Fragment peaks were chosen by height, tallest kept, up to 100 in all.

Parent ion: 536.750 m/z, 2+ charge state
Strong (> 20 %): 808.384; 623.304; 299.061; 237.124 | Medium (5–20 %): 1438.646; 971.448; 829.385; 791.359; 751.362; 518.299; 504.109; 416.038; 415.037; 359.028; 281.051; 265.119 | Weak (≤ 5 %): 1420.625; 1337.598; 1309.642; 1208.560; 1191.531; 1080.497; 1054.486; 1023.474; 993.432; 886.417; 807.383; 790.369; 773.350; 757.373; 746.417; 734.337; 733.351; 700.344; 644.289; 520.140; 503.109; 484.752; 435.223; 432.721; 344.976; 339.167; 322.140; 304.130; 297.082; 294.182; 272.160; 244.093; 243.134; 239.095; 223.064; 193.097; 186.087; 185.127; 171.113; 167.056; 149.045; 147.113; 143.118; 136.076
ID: TYGQSTYSR[Label:13C(6)15N(4)]
Confidence: very strong
Modifications: a heavy SILAC label on R9
Monoisotopic mass: 1071.4861 Da
Share of listed intensity explained: 57%
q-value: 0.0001
Observed mass: 1071.485 Da
Fragment ions:
- 136.076: imm(Y)
- 185.127: y1
- 186.087: int. GQ
- 237.124: a2
- 265.119: b2
- 272.160: y2
- 304.130: b3-H2O
- 322.140: b3
- 435.223: y3
- 623.304: y5
- 733.351: y6-H2O
- 734.337: y6-NH3
- 751.362: y6
- 790.369: y7-H2O
- 791.359: y7-NH3
- 808.384: y7
- 971.448: y8

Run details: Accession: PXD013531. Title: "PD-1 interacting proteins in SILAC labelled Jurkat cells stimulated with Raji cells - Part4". The sample was taken from Homo sapiens. Conditions of this sample: strain: Jurkat T cells with heavy-labelled Raji B cells; material: PD-1-OST affinity-purified complexes from cell lysate; extract: Strep-Tactin affinity purification. enzyme=trypsin. Acquired on Orbitrap Fusion Lumos. Multiply charged fragments may be listed at their singly charged m/z, since the data were charge-deconvoluted.